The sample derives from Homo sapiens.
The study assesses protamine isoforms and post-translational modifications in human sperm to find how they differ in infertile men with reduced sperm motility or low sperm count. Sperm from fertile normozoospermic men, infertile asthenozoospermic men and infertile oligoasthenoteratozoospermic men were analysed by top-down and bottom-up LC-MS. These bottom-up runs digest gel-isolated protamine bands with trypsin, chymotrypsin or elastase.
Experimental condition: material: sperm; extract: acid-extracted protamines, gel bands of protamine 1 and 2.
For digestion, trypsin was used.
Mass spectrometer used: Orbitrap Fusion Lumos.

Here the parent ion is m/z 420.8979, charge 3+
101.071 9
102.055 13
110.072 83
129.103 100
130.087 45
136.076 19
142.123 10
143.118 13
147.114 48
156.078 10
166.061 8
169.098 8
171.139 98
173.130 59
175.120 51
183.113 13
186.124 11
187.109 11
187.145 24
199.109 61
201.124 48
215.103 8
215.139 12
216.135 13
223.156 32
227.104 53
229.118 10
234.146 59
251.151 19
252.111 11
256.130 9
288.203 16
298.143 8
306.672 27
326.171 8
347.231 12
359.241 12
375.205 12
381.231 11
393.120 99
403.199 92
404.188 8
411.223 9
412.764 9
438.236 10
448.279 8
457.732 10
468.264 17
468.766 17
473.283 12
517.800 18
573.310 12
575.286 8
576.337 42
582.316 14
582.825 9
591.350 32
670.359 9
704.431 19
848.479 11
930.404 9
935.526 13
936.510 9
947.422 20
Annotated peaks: {"y1": 147.114, "y2": 234.146, "y3": 347.231, "y4": 448.279, "y6": 576.337, "y7^2": 381.231, "y8": 848.479, "y9": 935.526, "y9^2": 468.264, "y10^2": 517.800, "y11^2": 582.316, "b2": 227.104, "b3": 326.171, "b9^2": 457.732, "y1-H2O": 129.103, "y1-NH3": 130.087, "y2-H2O": 216.135, "y11-H2O^2": 573.310, "a2": 199.109, "imm E": 102.055, "y9^2 13C": 468.766}
Proposed peptide: PEVSSK[Carbamidomethyl]GATISK (more likely than not)
Measured neutral mass: 1259.672 Da